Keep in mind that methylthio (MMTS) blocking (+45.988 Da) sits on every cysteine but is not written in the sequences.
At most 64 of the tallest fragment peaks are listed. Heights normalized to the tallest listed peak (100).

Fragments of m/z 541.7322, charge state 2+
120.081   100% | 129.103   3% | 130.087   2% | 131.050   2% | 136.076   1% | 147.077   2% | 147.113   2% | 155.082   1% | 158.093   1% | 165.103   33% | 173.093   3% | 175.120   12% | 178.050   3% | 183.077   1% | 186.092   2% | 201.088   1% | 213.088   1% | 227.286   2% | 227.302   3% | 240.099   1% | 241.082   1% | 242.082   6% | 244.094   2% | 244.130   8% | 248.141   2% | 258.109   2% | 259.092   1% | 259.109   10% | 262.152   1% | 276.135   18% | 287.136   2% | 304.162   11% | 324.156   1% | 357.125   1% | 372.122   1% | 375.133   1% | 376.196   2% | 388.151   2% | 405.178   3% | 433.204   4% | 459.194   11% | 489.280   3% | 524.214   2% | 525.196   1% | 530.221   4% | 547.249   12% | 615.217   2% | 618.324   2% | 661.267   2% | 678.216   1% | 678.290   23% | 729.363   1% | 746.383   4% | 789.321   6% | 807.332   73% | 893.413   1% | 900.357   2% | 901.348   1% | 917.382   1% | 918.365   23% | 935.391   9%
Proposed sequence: FQEMNEER
Conf.: almost certain, 99%
Modified residues: none; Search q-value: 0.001; Stretches of unproven order: none
Ions assigned: 175.12 = y1 | 304.16 = y2 | 433.20 = y3 | 547.25 = y4 | 678.29 = y5 | 807.33 = y6 | 935.39 = y7 | 276.14 = b2 | 405.18 = b3 | 158.09 = y1-NH3 | 287.14 = y2-NH3 | 530.22 = y4-NH3 | 661.27 = y5-NH3 | 789.32 = y6-H2O | 917.38 = y7-H2O | 918.37 = y7-NH3 | 459.19 = y7-H2O++ | 259.11 = b2-NH3 | 388.15 = b3-NH3 | 248.14 = a2 | 240.10 = int(QE-H2O) | 241.08 = int(EE-H2O) | 244.09 = int(NE) | 258.11 = int(QE) | 259.09 = int(EE) | 357.13 = int(EMN-H2O) | 375.13 = int(EMN) | 120.08 = imm F

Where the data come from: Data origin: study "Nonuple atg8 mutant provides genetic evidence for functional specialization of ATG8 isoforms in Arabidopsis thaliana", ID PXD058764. The biological material was derived from Arabidopsis thaliana. Sample conditions: strain: Col-0; material: seedlings, 7-day-old; extract: streptavidin pull-down of biotinylated proteins, on-bead trypsin digest. Protease used: trypsin. The instrument was Orbitrap Exploris 480, and the fragmentation method was HCD.